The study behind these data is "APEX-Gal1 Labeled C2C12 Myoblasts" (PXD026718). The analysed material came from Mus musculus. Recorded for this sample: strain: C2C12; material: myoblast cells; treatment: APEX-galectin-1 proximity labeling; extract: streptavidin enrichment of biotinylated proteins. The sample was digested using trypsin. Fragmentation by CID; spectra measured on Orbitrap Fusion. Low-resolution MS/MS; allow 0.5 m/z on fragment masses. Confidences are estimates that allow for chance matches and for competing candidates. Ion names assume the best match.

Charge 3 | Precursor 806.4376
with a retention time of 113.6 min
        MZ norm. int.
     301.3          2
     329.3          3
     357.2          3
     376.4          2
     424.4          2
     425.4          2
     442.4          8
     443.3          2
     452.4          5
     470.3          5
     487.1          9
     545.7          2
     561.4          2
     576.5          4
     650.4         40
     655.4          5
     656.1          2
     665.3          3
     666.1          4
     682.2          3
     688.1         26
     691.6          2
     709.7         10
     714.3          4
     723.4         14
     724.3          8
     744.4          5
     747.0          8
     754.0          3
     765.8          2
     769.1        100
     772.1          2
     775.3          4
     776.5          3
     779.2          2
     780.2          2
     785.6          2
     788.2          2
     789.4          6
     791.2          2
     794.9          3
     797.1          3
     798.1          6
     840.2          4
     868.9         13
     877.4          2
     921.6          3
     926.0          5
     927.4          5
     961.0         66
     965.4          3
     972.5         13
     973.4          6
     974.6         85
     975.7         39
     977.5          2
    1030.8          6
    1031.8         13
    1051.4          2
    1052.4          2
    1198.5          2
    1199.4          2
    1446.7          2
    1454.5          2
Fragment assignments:
y3: 576.5
y7: 972.5
y7++: 487.1
y9++: 747.0
y11++: 840.2
y12++: 868.9
y13++: 926.0
y14++: 974.6
y14+++: 650.4
y15+++: 688.1
b4: 357.2
b5: 470.3
b12++: 723.4
b16++: 921.6
b5-H2O: 452.4
a5: 442.4
y7 isotope: 973.4
Rank 1: GEGILPDGGEYK[TMT6plex]PPSDSLK[TMT6plex] 99%
Modified residues: a TMT 6/10/11-plex tag on K12 and a TMT 6/10/11-plex tag on K19 | Elemental formula: C102[13C]8H175N23[15N]2O35 | Precursor error: +0.8 ppm | Matched intensity: 42% | Source protein: Epsilon-sarcoglycan (Sgce, O70258) | Location: 291-309 | Organism: Mus musculus | Neutral mass: 2416.291 Da | Order not fixed by the main ion series: G1-I4, G9-E10, Y11-K12, P13-D16, S17-K19